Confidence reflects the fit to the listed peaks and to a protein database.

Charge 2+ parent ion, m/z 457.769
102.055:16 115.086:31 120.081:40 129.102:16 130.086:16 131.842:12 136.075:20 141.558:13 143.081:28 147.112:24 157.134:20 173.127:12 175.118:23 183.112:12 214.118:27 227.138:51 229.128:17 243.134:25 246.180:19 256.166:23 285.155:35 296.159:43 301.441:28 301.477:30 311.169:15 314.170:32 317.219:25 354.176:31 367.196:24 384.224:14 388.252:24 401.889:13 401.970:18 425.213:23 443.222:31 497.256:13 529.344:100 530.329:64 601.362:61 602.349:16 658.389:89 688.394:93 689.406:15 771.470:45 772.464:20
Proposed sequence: [Acetyl]-ALSAAAAAVK 99%
Mods: acetylation on the N-terminus; Explained intensity: 41%; Cleavages seen: 7 of 9; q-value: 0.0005; Species: Sus scrofa; Neutral mass: 913.523 Da; Order not shown by the fragments: A1-L2
Fragment assignments: y1-H2O+ (129.102) | y1-NH3+ (130.086) | y1+ (147.112) | AAA internal (214.118) | b2+ (227.138) | y2+ (246.180) | AAAA internal (285.155) | b3-H2O+ (296.159) | b3+ (314.170) | y3+ (317.219) | b4-H2O+ (367.196) | y4+ (388.252) | y6+ (530.329) | y7+ (601.362) | y8+ (688.394)

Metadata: This one is from Sus scrofa domesticus. Protease for the digest: trypsin. Fragmentation was carried out by HCD, with Q Exactive HF as the instrument.